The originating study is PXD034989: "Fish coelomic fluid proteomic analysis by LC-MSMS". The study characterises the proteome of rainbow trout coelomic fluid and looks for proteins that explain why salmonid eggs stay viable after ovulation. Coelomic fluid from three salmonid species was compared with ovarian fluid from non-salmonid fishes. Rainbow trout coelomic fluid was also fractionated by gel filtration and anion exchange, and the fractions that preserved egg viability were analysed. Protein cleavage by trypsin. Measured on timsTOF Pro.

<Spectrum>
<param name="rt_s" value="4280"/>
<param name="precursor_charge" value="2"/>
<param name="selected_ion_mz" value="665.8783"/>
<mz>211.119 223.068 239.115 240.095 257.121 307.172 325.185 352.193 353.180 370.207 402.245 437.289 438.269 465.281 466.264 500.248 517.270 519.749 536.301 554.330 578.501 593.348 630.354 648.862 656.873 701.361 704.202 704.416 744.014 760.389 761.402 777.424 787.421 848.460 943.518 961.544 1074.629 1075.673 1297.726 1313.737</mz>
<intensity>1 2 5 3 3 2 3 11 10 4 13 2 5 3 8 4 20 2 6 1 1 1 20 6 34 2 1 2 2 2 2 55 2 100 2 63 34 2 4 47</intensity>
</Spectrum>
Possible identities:
1. QQIIAFIDQVR - 99%
Modifications: none | Theoretical neutral mass: 1329.7405 Da | Precursor mass error: +1.2 ppm | Explained intensity: 81% | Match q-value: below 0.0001 | Measured neutral mass: 1329.742 Da | Stretches of unproven order: Q9-R11
Annotation: 402.245 [y3], 517.270 [y4], 630.354 [y5], 777.424 [y6], 848.460 [y7], 961.544 [y8], 1074.629 [y9], 257.121 [b2], 370.207 [b3], 554.330 [b5], 500.248 [y4-17], 307.172 [y5-17^2], 760.389 [y6-17], 239.115 [b2-18], 240.095 [b2-17], 352.193 [b3-18], 353.180 [b3-17], 465.281 [b4-18], 466.264 [b4-17], 656.873 [prec-18^2]